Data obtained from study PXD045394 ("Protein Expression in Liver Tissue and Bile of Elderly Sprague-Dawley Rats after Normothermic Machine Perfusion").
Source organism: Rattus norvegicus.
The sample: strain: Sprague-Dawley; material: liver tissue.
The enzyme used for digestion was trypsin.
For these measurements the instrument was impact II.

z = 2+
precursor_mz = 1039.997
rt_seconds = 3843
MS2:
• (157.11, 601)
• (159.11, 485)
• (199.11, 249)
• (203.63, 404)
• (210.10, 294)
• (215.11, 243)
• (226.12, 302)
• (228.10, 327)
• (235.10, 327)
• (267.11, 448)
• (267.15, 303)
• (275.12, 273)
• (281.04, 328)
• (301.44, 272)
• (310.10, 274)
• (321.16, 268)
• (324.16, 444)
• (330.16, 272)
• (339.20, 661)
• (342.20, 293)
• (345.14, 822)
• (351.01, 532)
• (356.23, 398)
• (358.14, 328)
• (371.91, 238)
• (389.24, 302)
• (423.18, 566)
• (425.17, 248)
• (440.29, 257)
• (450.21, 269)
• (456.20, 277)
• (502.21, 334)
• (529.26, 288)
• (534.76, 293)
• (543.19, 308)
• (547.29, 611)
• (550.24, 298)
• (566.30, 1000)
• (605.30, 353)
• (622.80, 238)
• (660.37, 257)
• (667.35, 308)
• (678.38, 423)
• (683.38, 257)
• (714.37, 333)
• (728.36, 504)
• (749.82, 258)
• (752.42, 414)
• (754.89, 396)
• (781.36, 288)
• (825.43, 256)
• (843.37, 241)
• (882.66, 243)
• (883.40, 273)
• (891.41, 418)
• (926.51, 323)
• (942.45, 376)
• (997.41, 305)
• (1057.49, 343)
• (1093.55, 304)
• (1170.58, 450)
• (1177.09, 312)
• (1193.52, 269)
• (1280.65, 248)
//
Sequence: QSEPEPQILDFQTQQYK, probability 0.90
Chemical formula: C92H139N23O32; Intensity explained: 19%; Protein: Peroxisomal acyl-coenzyme A oxidase 1 (Acox1, P07872); Location: 314-330; Protein's organism: Rattus norvegicus; Observed mass: 2077.979 Da
Fragment matches:
mz,ion
345.14,b3
425.17,b4-NH3
566.30,y4
667.35,y5
754.89,y12(2+)
891.41,b8-H2O
942.45,y7
1057.49,y8
1170.58,y9